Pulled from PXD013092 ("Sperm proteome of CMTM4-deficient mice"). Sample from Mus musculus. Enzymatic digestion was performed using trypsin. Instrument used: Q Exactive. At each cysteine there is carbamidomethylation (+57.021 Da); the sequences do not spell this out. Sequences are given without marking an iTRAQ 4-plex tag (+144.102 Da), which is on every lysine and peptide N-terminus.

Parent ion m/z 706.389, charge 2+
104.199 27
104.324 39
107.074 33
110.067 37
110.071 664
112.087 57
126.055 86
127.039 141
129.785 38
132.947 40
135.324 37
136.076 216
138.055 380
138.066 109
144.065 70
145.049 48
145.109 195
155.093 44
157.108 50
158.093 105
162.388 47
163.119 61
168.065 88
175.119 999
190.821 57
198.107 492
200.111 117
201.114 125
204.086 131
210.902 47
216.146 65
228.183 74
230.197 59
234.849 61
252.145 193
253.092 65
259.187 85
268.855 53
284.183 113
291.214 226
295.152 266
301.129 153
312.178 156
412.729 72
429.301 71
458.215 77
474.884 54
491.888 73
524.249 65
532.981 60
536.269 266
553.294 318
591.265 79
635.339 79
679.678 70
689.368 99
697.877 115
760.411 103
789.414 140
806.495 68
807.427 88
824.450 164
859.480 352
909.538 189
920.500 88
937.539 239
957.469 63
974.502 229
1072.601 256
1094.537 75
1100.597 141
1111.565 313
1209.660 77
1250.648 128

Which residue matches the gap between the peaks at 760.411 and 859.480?
Observed 99.069, residue mass 99.068, matched to valine (V).

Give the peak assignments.
m/z 175.12: y1
m/z 312.18: y2
m/z 760.41: y6
m/z 859.48: y7
m/z 974.50: y8
m/z 1111.57: y9
m/z 553.29: b3
m/z 824.45: b6
m/z 412.73: b6++
m/z 937.54: b7
m/z 1100.60: b8
m/z 157.11: y1-H2O
m/z 158.09: y1-NH3
m/z 295.15: y2-NH3
m/z 458.22: y3-NH3
m/z 1094.54: y9-NH3
m/z 536.27: b3-NH3
m/z 635.34: b4-NH3
m/z 807.43: b6-NH3
m/z 920.50: b7-NH3
m/z 909.54: a7
m/z 1072.60: a8
m/z 697.88: parent-NH3++
m/z 253.09: internal HD
m/z 301.13: internal YH
m/z 110.07: H immonium
m/z 112.09: R-NH3 immonium
m/z 136.08: Y immonium
m/z 145.11: tag ion

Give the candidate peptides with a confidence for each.
RHDVTALYHR, secure, 99%

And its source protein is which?
Membrane metallo-endopeptidase-like 1 (Mmel1, Q9JLI3), residues 311 to 320.

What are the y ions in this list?
y1, y2, y6, y7, y8 and y9.